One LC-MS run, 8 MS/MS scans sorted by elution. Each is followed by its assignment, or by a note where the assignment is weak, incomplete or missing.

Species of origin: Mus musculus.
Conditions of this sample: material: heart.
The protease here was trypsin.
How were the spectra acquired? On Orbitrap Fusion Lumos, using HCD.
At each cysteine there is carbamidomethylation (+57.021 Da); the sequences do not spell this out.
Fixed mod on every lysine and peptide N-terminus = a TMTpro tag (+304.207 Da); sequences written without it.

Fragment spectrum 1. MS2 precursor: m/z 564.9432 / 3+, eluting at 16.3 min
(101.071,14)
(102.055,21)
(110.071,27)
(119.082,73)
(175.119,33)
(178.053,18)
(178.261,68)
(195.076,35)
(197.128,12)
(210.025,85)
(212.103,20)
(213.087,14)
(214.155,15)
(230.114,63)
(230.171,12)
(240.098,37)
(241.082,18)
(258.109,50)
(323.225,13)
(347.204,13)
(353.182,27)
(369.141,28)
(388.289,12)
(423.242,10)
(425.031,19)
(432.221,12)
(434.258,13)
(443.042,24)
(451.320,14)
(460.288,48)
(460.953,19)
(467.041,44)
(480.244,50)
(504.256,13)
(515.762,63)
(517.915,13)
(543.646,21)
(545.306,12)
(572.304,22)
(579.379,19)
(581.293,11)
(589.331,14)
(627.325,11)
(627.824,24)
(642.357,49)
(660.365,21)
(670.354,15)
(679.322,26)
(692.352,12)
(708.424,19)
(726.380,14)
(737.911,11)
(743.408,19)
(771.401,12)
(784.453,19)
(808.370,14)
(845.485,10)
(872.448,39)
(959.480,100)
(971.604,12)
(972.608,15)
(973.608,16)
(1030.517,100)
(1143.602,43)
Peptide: DSGDENEPIQER, medium, 80%
Peak assignments: imm(Q) at 101.071 | imm(E) at 102.055 | y1 at 175.119 | y3 at 432.221 | y4 at 545.306 | y5 at 642.357 | b4 at 679.322 | y6 at 771.401 | b5 at 808.370

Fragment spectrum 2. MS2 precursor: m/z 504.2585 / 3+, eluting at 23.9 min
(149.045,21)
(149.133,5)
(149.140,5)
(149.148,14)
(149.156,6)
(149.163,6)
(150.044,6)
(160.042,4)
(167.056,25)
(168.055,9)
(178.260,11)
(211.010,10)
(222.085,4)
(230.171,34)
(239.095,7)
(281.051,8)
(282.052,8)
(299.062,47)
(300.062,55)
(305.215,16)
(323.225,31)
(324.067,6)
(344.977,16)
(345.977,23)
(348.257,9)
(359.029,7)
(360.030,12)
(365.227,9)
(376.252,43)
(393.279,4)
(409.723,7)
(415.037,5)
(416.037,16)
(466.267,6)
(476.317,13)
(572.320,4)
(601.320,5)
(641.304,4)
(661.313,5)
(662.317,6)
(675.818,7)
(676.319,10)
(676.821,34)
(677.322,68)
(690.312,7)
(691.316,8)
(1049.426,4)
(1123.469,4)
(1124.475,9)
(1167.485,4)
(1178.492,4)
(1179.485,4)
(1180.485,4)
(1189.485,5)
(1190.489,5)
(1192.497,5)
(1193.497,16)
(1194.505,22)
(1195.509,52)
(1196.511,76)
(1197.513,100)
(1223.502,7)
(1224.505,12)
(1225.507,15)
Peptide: no confident match

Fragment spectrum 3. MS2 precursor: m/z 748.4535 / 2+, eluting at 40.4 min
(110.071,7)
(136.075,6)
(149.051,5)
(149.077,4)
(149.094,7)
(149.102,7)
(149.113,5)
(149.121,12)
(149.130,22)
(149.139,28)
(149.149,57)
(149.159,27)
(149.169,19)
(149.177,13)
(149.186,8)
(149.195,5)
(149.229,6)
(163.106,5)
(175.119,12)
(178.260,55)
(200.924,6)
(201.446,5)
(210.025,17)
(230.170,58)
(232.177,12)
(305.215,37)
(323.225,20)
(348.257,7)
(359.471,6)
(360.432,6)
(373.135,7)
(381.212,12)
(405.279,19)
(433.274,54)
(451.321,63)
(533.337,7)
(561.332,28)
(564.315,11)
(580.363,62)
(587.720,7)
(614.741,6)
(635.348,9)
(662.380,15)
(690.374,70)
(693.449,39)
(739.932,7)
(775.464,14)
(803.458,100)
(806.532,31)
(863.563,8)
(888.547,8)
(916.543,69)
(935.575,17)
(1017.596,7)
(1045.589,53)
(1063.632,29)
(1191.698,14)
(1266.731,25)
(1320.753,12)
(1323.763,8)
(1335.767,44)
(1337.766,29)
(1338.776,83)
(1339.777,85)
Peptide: QQELIEK, very low, 30%; or QQEILEK, very low, 30%; or QQELLEK, very low, 30%
Peak assignments under the best match: intact tag at 305.215 | a1 at 405.279 | b1 at 433.274 | y1 at 451.321 | a2 at 533.337 | b2 at 561.332 | y2 at 580.363 | a3 at 662.380 | b3 at 690.374 | y3 at 693.449 | a4 at 775.464 | b4 at 803.458 | y4 at 806.532 | a5 at 888.547 | b5 at 916.543 | y5 at 935.575 | a6 at 1017.596 | b6 at 1045.589 | y6 at 1063.632

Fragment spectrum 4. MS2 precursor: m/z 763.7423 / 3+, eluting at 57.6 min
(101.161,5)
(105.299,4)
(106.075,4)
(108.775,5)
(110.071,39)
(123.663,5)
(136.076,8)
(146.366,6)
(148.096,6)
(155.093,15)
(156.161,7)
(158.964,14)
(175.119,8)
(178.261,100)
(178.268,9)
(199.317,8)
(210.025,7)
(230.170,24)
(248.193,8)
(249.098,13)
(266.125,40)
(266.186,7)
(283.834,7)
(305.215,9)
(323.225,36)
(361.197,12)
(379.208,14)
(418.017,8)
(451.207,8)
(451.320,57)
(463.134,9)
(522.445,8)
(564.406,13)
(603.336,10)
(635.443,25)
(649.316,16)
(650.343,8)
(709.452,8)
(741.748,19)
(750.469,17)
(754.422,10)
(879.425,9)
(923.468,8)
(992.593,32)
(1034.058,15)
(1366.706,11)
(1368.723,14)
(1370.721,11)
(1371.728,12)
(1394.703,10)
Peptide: no peptide assigned

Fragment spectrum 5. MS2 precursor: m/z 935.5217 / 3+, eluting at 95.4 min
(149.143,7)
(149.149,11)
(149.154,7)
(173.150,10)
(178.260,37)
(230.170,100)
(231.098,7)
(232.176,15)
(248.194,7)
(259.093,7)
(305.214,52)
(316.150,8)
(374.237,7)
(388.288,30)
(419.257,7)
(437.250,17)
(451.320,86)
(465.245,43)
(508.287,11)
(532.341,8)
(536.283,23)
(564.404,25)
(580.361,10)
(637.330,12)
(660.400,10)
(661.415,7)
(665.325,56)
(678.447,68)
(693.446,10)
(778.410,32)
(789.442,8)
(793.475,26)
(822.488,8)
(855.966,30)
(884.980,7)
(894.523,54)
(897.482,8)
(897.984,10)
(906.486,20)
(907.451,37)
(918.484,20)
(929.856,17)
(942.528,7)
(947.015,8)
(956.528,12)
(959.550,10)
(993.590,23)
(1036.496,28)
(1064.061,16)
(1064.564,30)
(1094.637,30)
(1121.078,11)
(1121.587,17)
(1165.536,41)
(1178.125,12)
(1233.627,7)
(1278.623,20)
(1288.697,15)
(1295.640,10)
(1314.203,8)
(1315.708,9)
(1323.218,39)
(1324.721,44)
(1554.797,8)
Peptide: no confident match

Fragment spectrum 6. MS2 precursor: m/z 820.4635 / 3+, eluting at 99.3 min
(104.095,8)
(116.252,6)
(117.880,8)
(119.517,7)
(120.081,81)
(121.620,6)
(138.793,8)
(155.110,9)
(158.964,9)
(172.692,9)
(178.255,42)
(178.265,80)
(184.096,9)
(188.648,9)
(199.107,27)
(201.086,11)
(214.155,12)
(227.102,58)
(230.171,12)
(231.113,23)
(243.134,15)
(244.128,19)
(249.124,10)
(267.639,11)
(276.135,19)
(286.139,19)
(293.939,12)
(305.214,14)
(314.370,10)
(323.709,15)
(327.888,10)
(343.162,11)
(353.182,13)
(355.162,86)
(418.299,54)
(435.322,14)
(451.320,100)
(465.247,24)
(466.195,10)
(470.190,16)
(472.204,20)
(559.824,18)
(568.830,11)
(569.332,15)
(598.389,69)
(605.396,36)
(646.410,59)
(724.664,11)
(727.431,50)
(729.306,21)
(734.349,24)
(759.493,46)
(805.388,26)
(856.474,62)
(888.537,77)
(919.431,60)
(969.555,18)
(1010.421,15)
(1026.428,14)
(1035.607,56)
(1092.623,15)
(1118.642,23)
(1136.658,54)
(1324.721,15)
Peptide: unknown

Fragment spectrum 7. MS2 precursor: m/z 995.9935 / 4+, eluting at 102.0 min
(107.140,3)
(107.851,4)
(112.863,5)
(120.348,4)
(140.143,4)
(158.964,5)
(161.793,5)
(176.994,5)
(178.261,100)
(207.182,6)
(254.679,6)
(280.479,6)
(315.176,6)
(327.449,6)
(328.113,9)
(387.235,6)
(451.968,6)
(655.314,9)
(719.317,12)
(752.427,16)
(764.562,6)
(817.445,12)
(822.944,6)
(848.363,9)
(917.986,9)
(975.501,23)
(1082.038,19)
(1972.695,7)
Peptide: KTQQFFDEMADPDLLEESSSLLEPNEM[+15.9949]GR, low, 60%
Peak assignments: y3-CH4SO at 315.176 | int(DPD) at 328.113 | y6-CH4SO at 655.314 | y6 at 719.317 | b7++ at 752.427 | y7 at 848.363 | b10++ at 917.986 | b11++ at 975.501

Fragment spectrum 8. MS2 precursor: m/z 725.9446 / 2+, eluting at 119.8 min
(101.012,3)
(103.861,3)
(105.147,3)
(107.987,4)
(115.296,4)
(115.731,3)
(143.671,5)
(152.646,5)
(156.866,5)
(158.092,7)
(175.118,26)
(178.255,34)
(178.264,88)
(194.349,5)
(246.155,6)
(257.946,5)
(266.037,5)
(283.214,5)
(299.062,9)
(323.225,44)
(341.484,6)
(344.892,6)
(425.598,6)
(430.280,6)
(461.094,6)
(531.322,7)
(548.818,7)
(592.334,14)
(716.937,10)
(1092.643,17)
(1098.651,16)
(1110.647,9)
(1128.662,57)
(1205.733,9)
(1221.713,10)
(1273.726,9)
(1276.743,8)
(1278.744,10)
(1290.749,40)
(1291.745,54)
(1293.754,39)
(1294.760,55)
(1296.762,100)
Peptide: not identified